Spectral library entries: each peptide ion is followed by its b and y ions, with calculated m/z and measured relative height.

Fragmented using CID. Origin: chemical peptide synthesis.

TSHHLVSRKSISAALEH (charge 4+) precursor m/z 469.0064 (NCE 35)
143.063 (2) y2++
155.073 (1) b4+++
156.077 (30) y1
189.087 (6) b2
192.768 (1) b5+++
199.605 (2) y3++
225.791 (1) b6+++
232.106 (1) b4++
235.124 (5) y4++
254.801 (1) b7+++
270.642 (4) y5++
285.119 (10) y2
288.648 (6) b5++
306.835 (4) b8+++
314.158 (5) y6++
326.146 (5) b3
338.182 (11) b6++
349.533 (1) b9+++
371.212 (3) y10+++
378.544 (3) b10+++
398.203 (26) y3
400.223 (5) y11+++
414.217 (3) y8++
416.239 (25) b11+++
433.246 (10) y12+++
445.249 (36) b12+++
463.205 (10) b4
468.928 (1) b13+++
469.241 (1) y4
470.940 (1) y13+++
478.264 (1) y9++
492.607 (11) b14+++
516.627 (83) y14+++
523.796 (9) b9++
530.302 (19) b15+++
540.278 (31) y5
556.315 (13) y10++
562.313 (100) y15+++
567.312 (9) b10++
573.316 (44) b16+++
576.289 (11) b5
591.324 (22) y16+++
599.831 (28) y11++
623.854 (21) b11++
627.310 (20) y6
649.365 (18) y12++
667.370 (9) b12++
675.357 (2) b6
702.889 (8) b13++
705.907 (12) y13++
738.408 (16) b14++
740.394 (4) y7
762.389 (1) b7
774.436 (3) y14++
794.950 (19) b15++
827.426 (1) y8
886.482 (1) y16++
918.490 (1) b8
1046.585 (1) b9
1133.617 (1) b10

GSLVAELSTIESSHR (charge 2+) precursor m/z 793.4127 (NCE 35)
258.145 (4) b3
312.178 (6) y2
357.213 (7) b4
399.210 (5) y3
415.212 (1) y7++
428.250 (5) b5
486.242 (27) y4
515.270 (5) y9++
557.293 (14) b6
579.791 (6) y10++
615.284 (59) y5
615.310 (59) y11++
664.844 (28) y12++
670.377 (16) b7
706.357 (10) b14++
721.386 (19) y13++
728.369 (38) y6
757.409 (41) b8
764.902 (7) y14++
829.416 (93) y7
858.457 (8) b9
916.448 (100) y8
971.541 (9) b10
1029.532 (50) y9
1100.583 (8) b11
1158.575 (28) y10
1187.615 (2) b12
1229.612 (33) y11
1274.647 (3) b13
1328.680 (5) y12
1411.706 (7) b14
1441.765 (1) y13

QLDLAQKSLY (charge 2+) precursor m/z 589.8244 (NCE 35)
182.081 (39) y1
242.150 (19) b2
295.165 (38) y2
355.198 (1) y6++
357.177 (18) b3
382.197 (8) y3
399.229 (4) b7++
442.745 (38) b8++
469.253 (6) y8++
470.261 (20) b4
499.287 (100) b9++
510.292 (63) y4
541.298 (23) b5
638.351 (53) y5
669.357 (40) b6
709.388 (61) y6
797.452 (12) b7
822.472 (23) y7
884.484 (41) b8
937.499 (55) y8
997.568 (61) b9
1050.583 (2) y9

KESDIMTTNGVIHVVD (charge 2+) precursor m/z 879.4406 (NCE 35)
258.145 (1) b2
332.182 (2) y3
345.177 (1) b3
460.204 (7) b4
469.241 (8) y4
477.256 (2) y9++
539.248 (1) b10++
573.288 (5) b5
582.325 (6) y5
593.300 (2) y11++
645.324 (2) b12++
649.842 (2) y12++
681.393 (3) y6
704.328 (9) b6
707.356 (3) y13++
713.853 (55) b13++
738.414 (5) y7
763.388 (73) b14++
805.376 (10) b7
812.922 (100) b15++
815.393 (8) y15++
852.457 (21) y8
906.424 (3) b8
953.505 (6) y9
1020.467 (4) b9
1054.553 (8) y10
1077.488 (1) b10
1176.557 (9) b11
1185.593 (8) y11
1289.641 (16) b12
1298.677 (6) y12
1413.704 (1) y13
1426.699 (2) b13
1500.736 (2) y14
1525.768 (1) b14
1629.779 (1) y15

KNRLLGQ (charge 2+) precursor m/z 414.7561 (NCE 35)
147.076 (47) y1
204.098 (10) y2
243.145 (18) b2
313.211 (6) b5++
317.182 (2) y3
341.722 (25) b6++
350.709 (100) y6++
399.246 (28) b3
430.266 (5) y4
512.330 (6) b4
586.367 (19) y5
625.414 (2) b5
682.436 (17) b6
700.410 (11) y6

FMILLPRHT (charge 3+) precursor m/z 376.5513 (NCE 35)
120.066 (10) y1
129.066 (1) y2++
207.116 (1) y3++
255.643 (5) y4++
257.124 (1) y2
279.116 (20) b2
312.185 (10) y5++
368.727 (16) y6++
392.200 (3) b3
413.226 (1) y3
425.269 (100) y7++
436.265 (1) b7++
490.789 (35) y8++
504.794 (3) b8++
505.284 (5) b4
510.278 (23) y4
618.368 (1) b5
623.362 (10) y5
736.446 (2) y6
849.531 (1) y7
871.522 (1) b7